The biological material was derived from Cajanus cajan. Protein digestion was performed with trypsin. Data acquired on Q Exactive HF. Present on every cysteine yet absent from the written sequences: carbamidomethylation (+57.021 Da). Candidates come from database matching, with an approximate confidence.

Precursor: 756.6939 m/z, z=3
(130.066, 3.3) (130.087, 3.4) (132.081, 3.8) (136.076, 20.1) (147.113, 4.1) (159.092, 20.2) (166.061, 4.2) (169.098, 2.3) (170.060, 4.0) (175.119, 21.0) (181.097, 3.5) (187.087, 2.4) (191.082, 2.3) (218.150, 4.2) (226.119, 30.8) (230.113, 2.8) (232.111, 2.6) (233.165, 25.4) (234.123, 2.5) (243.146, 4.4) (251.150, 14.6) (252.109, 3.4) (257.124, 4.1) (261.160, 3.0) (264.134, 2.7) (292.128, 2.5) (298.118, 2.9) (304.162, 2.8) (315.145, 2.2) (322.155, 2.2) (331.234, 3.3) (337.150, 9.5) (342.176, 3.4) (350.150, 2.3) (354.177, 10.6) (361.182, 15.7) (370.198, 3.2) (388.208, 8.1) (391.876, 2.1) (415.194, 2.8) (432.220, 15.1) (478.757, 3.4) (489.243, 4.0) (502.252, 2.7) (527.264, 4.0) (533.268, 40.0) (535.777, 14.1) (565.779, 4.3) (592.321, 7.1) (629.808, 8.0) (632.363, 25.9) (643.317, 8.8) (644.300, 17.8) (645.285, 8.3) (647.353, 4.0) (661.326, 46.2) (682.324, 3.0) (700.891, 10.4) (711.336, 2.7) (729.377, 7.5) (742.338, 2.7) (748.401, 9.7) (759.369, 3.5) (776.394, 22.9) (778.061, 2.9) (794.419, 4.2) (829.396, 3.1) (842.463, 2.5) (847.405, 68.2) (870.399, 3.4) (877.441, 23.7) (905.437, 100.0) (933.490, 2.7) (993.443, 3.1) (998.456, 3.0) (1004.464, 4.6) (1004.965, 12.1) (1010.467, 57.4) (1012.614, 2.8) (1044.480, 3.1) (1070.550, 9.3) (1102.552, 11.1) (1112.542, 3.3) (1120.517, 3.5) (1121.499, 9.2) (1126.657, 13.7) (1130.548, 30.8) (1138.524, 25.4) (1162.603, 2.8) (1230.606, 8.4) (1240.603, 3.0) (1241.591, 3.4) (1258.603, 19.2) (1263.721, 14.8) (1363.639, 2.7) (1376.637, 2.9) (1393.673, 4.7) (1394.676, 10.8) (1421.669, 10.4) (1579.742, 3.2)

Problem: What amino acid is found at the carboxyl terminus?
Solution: Residue: arginine (R).

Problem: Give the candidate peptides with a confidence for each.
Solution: FITREEEPQQYWQTAGER - high

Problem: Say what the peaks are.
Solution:
136.076  immonium Y
159.092  immonium W
175.119  y1
181.097  y3(2+)
226.119  internal PQ
230.113  internal QT
233.165  a2
257.124  internal QQ
261.160  b2
264.134  internal QY-CO
292.128  internal QY
304.162  y2
315.145  internal WQ
322.155  internal YW-CO
350.150  internal YW
354.177  internal PQQ
361.182  y3
415.194  y4-NH3
432.220  y4
533.268  y5
565.779  b9(2+)
629.808  b10(2+)
643.317  y6-H2O
644.300  y6-NH3
647.353  b5
661.326  y6
682.324  y11(2+)
711.336  b11(2+)
748.401  a6
759.369  b6-NH3
776.394  b6
829.396  y7-H2O
847.405  y7
877.441  a7
905.437  b7
993.443  y8-NH3
1004.464  y16(2+)
1010.467  y8
1102.552  a9
1112.542  b9-H2O
1120.517  y9-H2O
1121.499  y9-NH3
1130.548  b9
1138.524  y9
1230.606  a10
1240.603  b10-H2O
1241.591  b10-NH3
1258.603  b10
1363.639  y11
1393.673  a11
1421.669  b11

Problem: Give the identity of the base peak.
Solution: m/z 905.437 is due to b7, that is, the first 7 residues (FITREEE), charge 1+.

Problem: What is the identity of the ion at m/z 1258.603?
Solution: Identity of m/z 1258.603: b10 - the first 10 residues (FITREEEPQQ), charge 1+.

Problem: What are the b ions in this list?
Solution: b2, b5, b6, b7, b9, b10 and b11.

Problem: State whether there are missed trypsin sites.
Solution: 1, namely after R4.